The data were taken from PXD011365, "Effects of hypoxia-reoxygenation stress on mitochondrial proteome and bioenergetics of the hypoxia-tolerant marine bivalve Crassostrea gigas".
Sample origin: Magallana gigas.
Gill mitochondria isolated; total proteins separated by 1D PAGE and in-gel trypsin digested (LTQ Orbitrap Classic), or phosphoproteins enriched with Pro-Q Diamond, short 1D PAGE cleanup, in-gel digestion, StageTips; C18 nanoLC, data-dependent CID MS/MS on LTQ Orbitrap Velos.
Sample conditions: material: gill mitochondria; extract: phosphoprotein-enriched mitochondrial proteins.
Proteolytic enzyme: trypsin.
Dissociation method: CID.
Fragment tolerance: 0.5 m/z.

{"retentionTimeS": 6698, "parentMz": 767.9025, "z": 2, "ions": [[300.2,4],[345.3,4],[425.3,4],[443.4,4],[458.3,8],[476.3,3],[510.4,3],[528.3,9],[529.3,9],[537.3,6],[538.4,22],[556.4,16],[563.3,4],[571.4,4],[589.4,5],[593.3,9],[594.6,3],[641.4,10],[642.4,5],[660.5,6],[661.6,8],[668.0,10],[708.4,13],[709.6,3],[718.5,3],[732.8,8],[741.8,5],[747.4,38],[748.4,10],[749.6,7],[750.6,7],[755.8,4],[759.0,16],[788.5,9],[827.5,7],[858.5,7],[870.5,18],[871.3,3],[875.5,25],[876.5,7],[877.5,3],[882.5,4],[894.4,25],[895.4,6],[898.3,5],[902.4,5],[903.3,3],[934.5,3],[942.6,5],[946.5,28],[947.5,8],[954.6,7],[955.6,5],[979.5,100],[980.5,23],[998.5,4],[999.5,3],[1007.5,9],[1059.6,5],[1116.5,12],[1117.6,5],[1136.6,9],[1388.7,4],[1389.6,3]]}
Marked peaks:
537.3 → y5
747.4 → y7 +PI
875.5 → y8 +Q
946.5 → y9 +A
1059.6 → y10 +L
1116.5 → y11 +G
668.0 → y13^2 +FA
476.3 → b5
589.4 → b6 +L
660.5 → b7 +A
788.5 → b8 +Q
998.5 → b10 +PI
1388.7 → b14
858.5 → y8-17
458.3 → b5-18
571.4 → b6-18
759.0 → precursor-18^2
748.4 → y7 iso1
876.5 → y8 iso1
947.5 → y9 iso1
1117.6 → y11 iso1
1389.6 → b14 iso1
Candidate sequences: {"ISFAGLAQPISDGMK": "99%"}
Modified residues: none
Calculated monoisotopic mass: 1533.7861 Da
Matched intensity: 35%
Cleavages seen: 8 of 14
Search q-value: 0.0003